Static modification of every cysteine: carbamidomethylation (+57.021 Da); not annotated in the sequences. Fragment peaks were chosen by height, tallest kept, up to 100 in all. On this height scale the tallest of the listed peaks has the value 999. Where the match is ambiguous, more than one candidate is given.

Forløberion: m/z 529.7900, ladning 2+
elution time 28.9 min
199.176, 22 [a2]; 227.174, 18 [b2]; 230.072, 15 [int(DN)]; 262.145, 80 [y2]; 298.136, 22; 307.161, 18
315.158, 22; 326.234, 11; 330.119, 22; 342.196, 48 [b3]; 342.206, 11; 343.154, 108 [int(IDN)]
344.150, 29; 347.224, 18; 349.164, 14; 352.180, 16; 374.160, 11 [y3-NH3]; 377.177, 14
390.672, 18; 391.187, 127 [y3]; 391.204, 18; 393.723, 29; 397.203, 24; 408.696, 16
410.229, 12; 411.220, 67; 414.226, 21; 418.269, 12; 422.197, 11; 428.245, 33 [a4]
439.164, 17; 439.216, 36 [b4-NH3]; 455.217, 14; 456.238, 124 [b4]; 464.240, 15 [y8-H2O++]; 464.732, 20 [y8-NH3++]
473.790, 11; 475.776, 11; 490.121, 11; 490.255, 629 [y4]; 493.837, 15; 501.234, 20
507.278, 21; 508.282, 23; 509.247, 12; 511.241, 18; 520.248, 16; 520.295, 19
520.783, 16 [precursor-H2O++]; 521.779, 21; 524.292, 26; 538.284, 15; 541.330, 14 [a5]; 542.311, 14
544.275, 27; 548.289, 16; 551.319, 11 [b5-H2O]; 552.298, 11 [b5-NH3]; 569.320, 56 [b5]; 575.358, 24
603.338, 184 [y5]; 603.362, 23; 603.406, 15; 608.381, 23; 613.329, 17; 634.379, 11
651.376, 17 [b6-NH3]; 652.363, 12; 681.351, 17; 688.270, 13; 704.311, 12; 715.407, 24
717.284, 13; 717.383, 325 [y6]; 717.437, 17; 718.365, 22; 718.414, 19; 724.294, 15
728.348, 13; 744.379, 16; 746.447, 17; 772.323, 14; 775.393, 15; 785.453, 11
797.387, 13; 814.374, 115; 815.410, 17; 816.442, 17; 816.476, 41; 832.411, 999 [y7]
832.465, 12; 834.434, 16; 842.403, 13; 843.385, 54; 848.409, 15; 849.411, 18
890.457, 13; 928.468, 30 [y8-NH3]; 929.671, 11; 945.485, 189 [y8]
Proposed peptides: {"LIDNIVESR": 0.99}
Precursor error: -10.7 ppm
Intensity explained: 68%
Cleavages seen: 7 of 8
Neutral mass: 1057.565 Da

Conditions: The proteins underwent trypsin digestion.